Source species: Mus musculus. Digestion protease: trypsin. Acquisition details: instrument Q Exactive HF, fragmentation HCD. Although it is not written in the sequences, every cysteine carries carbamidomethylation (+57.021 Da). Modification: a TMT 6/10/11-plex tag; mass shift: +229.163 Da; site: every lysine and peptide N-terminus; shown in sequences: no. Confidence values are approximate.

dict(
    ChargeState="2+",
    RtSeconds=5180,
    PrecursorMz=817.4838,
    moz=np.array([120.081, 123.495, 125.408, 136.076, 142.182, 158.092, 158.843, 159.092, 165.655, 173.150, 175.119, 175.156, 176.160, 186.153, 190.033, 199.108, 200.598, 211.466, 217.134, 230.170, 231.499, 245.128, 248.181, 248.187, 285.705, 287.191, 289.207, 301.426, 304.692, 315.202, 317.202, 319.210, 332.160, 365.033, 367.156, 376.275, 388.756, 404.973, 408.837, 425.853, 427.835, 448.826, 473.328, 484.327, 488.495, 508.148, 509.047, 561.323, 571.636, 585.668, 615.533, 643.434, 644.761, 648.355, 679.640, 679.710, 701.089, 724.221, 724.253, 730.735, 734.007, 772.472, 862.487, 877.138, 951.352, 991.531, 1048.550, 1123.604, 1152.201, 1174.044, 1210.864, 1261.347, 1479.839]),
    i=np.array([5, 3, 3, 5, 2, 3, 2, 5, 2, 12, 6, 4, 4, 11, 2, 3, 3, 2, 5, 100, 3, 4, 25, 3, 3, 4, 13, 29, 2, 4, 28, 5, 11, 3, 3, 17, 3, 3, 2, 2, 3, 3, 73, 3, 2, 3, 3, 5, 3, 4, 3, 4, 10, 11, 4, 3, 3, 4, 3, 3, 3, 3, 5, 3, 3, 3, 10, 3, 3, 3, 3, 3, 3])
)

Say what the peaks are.
  120.081 imm F
  230.170 tag ion
  289.207 a1
  317.202 b1
  332.160 int(PFS)
  376.275 y1
  473.328 y2
  561.323 b3
  643.434 y4
  648.355 b4
  772.472 y5
  862.487 b6
  991.531 b7
  1048.550 b8

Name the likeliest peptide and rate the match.
SPFSLTEGLPK, very strong

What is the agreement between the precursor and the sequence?
The calculated m/z is 817.4819, so the error is +2.3 ppm.

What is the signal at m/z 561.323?
The annotation at m/z 561.323 is b3, which stands for the first 3 residues (SPF), charge 1+.